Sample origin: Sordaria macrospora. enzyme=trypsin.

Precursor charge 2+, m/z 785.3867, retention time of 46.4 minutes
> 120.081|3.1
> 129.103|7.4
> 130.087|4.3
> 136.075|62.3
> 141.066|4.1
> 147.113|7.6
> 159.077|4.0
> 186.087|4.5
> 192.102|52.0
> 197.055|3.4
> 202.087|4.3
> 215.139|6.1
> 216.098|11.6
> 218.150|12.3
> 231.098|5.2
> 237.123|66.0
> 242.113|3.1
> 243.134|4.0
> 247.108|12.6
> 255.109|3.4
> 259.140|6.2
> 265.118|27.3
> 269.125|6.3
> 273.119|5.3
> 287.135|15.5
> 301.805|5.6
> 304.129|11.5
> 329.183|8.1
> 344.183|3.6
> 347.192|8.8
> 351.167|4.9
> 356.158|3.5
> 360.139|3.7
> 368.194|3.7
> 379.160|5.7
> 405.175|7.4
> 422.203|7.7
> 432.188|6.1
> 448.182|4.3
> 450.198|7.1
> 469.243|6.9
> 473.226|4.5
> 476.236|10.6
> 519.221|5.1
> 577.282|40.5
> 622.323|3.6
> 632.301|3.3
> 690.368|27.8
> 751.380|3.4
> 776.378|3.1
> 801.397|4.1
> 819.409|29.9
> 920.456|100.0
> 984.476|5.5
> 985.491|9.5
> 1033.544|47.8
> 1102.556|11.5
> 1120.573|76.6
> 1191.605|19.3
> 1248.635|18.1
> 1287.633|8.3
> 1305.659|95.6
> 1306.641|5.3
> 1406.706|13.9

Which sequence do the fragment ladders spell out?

The precursor at m/z 785.3867 with charge 2+ has a neutral mass of 1568.759 Da.

y ions in order from the C-terminus, measured from water plus a proton (19.018):
y1 147.113: +128.095 = K
y2 218.150: +71.037 = A
y3 347.192: +129.042 = E
y4 476.236: +129.044 = E
y5 577.282: +101.046 = T
y6 690.368: +113.086 = L/I
y7 819.409: +129.041 = E
y8 920.456: +101.047 = T
y9 1033.544: +113.088 = L/I
y10 1120.573: +87.029 = S
y11 1191.605: +71.032 = A
y12 1248.635: +57.030 = G
y13 1305.659: +57.024 = G
y14 1406.706: +101.047 = T
MH+ minus the last y ion: 163.06 = Y

Starting from a proton (1.007), the b series reads from the N-terminus:
b2 265.118: +264.111 = a gap that could be T + Y
b? 379.160: +114.042 = maybe N, or G + G
b? 450.198: +71.038 = A

Match: YTGGASLTEITEEAK, calculated mass 1568.757 Da. The mass differences alone cannot distinguish L from I.

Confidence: 0.99
Annotated peaks: y(8) = 920.456; y(13) = 1305.659; y(10) = 1120.573; a(2) = 237.123; imm(Y) = 136.075; y(9) = 1033.544; y(5) = 577.282; y(7) = 819.409; y(6) = 690.368; b(2) = 265.118; y(11) = 1191.605; y(12) = 1248.635; internal-TGGA = 287.135; y(14) = 1406.706; b(2)-H2O = 247.108; y(2) = 218.150; internal-TGG = 216.098; y(10)-H2O = 1102.556; b(3)-H2O = 304.129; y(4) = 476.236; y(3) = 347.192; y(13)-H2O = 1287.633; y(3)-H2O = 329.183; a(5) = 422.203; y(1) = 147.113; y(1)-H2O = 129.103; b(5) = 450.198; b(5)-H2O = 432.188; internal-LT = 215.139; b(4) = 379.160; internal-GGAS = 273.119; internal-TE = 231.098; b(6)-H2O = 519.221; a(4) = 351.167; internal-GGA = 186.087; internal-EITE = 473.226; y(1)-NH3 = 130.087; internal-TG-H2O = 141.066; y(7)-H2O = 801.397; internal-TG = 159.077; internal-EI = 243.134; internal-TEE = 360.139; internal-LTE = 344.183; b(7)-H2O = 632.301; p-H2O++ = 776.378